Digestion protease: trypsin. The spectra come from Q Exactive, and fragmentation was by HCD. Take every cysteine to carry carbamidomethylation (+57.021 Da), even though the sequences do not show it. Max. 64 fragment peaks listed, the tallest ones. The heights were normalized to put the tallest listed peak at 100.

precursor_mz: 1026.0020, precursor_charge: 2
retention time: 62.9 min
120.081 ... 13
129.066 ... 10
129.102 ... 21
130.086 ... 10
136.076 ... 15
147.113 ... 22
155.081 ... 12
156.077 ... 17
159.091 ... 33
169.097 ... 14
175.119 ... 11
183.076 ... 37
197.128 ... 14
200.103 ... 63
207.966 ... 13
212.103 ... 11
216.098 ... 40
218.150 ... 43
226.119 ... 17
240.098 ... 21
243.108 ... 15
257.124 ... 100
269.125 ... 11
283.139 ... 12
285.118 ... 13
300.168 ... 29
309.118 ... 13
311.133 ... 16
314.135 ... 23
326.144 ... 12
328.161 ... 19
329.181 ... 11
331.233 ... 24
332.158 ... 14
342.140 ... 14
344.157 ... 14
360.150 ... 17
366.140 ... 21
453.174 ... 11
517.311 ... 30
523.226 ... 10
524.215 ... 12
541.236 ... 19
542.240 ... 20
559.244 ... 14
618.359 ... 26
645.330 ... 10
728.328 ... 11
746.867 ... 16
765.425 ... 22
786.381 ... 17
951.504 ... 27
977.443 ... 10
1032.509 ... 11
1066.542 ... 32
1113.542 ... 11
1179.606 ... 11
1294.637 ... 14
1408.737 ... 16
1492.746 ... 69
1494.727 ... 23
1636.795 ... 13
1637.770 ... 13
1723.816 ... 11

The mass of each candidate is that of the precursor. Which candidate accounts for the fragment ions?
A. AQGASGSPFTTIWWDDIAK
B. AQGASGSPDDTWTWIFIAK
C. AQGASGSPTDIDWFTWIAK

Option C: AQGASGSPTDIDWFTWIAK.

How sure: 0.99
Identified fragments: 147.11 is y1; 218.15 is y2; 331.23 is y3; 517.31 is y4; 618.36 is y5; 765.43 is y6; 951.50 is y7; 1066.54 is y8; 1179.61 is y9; 1294.64 is y10; 1492.75 is y12; 746.87 is y12++; 1636.80 is y14; 1723.82 is y15; 200.10 is b2; 257.12 is b3; 328.16 is b4; 559.24 is b7; 129.10 is y1-H2O; 130.09 is y1-NH3; 183.08 is b2-NH3; 240.10 is b3-NH3; 311.13 is b4-NH3; 541.24 is b7-H2O; 300.17 is a4; 129.07 is int GA; 216.10 is int GAS; 314.14 is int PTD; 344.16 is int QGAS; 542.24 is int PTDID; 120.08 is F immonium; 159.09 is W immonium